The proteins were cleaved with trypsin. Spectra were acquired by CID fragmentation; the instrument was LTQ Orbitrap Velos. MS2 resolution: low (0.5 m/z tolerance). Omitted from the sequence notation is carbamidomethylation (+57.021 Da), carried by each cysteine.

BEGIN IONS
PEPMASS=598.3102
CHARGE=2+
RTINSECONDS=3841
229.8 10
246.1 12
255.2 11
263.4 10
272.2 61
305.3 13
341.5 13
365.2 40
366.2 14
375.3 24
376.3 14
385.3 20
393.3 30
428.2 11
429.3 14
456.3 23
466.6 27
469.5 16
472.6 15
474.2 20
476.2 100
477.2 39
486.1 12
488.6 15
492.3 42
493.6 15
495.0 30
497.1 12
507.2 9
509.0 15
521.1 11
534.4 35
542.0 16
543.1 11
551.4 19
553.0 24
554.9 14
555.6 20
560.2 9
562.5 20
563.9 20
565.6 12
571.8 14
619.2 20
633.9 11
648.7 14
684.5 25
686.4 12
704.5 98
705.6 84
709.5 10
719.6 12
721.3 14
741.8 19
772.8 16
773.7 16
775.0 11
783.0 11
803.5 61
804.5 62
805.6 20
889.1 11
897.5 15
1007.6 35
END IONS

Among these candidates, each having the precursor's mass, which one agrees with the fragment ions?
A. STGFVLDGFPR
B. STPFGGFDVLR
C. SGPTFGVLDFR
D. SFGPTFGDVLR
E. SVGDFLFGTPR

A: STGFVLDGFPR.

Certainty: 0.99
Peak assignments: y2 = 272.2, y4 = 476.2, y6 = 704.5, y7 = 803.5, y9 = 1007.6, y10++ = 554.9, b3 = 246.1, b4 = 393.3, b5 = 492.3, y2-NH3 = 255.2, y6-H2O = 686.4, b4-H2O = 375.3, b5-H2O = 474.2, a4 = 365.2, y4 M+1 = 477.2